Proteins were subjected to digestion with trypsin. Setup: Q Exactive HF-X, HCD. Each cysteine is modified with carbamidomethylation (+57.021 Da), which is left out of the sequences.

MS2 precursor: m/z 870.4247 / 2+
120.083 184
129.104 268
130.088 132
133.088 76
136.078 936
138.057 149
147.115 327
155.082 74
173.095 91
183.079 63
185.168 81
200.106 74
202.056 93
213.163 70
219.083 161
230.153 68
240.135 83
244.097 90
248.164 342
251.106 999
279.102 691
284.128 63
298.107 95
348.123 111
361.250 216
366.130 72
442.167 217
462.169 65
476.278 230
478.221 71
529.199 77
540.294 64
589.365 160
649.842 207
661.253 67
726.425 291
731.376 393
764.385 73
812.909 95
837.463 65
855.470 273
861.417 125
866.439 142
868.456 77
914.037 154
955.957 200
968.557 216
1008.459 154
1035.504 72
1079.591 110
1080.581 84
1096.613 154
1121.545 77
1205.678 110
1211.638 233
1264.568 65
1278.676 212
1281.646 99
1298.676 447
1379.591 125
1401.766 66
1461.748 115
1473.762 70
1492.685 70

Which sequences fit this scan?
{"DYYSDQLEHLDLTK": 0.99}

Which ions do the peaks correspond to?
y_1-H2O = 129.104; y_1-NH3 = 130.088; Imm-Y = 136.078; y_1 = 147.115; y_2-H2O = 230.153; int(DQ) = 244.097; y_2 = 248.164; a_2 = 251.106; b_2 = 279.102; y_3 = 361.250; b_3 = 442.167; y_4 = 476.278; b_4 = 529.199; y_9-NH3(2+) = 540.294; y_5 = 589.365; y_11(2+) = 649.842; y_6 = 726.425; y_12(2+) = 731.376; y_13(2+) = 812.909; y_7-H2O = 837.463; y_7 = 855.470; p-H2O(2+) = 861.417; y_8 = 968.557; y_9-NH3 = 1079.591; y_9 = 1096.613; y_10 = 1211.638; b_10 = 1264.568; y_11-NH3 = 1281.646; y_11 = 1298.676; b_11 = 1379.591; y_12 = 1461.748; b_12 = 1492.685

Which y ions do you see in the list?
y1, y2, y3, y4, y5, y6, y7, y8, y9, y10, y11, y12 and y13.

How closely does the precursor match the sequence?
The error is +17.1 ppm relative to the theoretical m/z of 870.4098.

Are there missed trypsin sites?
None were missed.

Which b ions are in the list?
b2, b3, b4, b10, b11 and b12.